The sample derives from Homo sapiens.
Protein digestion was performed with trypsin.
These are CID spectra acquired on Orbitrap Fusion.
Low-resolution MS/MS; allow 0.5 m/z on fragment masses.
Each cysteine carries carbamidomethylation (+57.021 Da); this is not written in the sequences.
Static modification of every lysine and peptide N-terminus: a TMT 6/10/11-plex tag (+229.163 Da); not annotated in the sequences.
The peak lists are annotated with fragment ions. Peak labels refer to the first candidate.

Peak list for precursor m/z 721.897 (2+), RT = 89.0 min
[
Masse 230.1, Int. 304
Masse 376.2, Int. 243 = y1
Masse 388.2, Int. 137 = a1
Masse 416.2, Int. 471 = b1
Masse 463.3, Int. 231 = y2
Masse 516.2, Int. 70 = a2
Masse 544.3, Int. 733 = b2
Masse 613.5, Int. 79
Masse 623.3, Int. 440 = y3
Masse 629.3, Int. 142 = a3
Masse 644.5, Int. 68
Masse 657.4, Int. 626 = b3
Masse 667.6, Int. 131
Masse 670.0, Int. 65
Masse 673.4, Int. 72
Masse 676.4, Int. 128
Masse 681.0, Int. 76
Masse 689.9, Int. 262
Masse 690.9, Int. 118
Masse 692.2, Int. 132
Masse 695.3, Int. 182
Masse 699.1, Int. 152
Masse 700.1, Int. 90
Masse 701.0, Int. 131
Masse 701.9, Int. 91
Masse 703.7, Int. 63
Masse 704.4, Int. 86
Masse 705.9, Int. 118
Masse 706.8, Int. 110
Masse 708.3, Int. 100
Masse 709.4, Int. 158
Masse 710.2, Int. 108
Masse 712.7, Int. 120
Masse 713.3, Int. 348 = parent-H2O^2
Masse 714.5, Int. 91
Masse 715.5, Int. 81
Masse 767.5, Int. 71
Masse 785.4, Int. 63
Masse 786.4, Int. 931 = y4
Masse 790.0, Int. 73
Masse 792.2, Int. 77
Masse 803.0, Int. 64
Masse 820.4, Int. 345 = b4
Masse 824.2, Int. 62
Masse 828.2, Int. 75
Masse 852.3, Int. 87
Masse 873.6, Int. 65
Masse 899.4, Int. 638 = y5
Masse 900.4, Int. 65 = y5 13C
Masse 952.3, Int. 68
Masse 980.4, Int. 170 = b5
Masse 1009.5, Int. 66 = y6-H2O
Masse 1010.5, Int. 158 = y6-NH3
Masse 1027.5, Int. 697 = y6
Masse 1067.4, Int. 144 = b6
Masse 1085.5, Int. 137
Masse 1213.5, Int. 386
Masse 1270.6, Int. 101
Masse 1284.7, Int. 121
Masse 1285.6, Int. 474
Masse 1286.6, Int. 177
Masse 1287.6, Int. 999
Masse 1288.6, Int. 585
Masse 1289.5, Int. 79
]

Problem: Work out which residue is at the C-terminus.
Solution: Lysine, symbol K.

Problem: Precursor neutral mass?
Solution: Taking the proton mass 1.00728 off the m/z and then multiplying by 2 gives 1441.779 Da.

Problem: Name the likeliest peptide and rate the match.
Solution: WQIYCSK (confidence 99%)

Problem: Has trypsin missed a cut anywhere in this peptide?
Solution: Missed sites: 0.